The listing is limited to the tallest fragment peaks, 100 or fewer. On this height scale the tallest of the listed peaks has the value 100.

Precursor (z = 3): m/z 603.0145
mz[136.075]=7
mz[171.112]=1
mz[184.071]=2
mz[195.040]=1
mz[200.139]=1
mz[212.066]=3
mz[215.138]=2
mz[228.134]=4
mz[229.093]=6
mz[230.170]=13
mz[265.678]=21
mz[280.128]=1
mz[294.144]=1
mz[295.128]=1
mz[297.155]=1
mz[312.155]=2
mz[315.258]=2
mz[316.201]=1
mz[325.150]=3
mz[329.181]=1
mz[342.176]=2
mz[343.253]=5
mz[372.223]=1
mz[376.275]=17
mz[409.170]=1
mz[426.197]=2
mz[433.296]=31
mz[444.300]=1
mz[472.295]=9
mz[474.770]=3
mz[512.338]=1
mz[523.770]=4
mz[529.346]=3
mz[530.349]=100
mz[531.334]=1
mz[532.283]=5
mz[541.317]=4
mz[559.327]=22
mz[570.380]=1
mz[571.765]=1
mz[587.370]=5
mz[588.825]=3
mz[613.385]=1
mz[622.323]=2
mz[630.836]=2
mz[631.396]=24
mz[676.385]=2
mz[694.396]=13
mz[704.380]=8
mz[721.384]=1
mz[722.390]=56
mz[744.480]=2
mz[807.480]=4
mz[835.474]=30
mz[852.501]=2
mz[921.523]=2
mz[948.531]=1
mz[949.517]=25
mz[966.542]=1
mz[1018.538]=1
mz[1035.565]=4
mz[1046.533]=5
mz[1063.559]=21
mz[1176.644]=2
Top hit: [+229.1629]-LESYINNLTPGK[+229.1629]
Assignment confidence: almost certain
Also possible: none
Modifications: a TMT 6/10/11-plex tag on the N-terminus and a TMT 6/10/11-plex tag on K12
Chemical formula: C76[13C]8H137N17[15N]2O24
Calculated mass: 1806.0293 Da
Mass error: -4.2 ppm
Intensity explained: 89%
Bond coverage: 11 of 11
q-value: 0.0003
Measured neutral mass: 1806.022 Da
Fragment annotation:
136.075 Y immonium
200.139 internal-IN-CO
215.138 internal-LT
228.134 internal-IN
229.093 internal-NN
230.170 cleaved tag
265.678 y(3)++
315.258 a(1)
316.201 y(4)++
329.181 internal-NLT
342.176 internal-INN
343.253 b(1)
376.275 y(1)
433.296 y(2)
444.300 a(2)
472.295 b(2)
512.338 y(3)-H2O
530.349 y(3)
531.334 a(3)
541.317 b(3)-H2O
559.327 b(3)
613.385 y(4)-H2O
631.396 y(4)
694.396 a(4)
704.380 b(4)-H2O
722.390 b(4)
744.480 y(5)
807.480 a(5)
835.474 b(5)
921.523 a(6)
949.517 b(6)
1035.565 a(7)
1046.533 b(7)-NH3
1063.559 b(7)
1176.644 b(8)

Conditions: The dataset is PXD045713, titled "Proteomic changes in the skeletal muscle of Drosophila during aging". Sample from Drosophila melanogaster. Conditions of this sample: run type: fraction series; strain: w1118; material: thorax (skeletal muscle), male; mixed conditions: age 1 week and 8 weeks; fraction: 4. Proteolysis: trypsin. MS2 spectra: HCD, acquired on Orbitrap Fusion.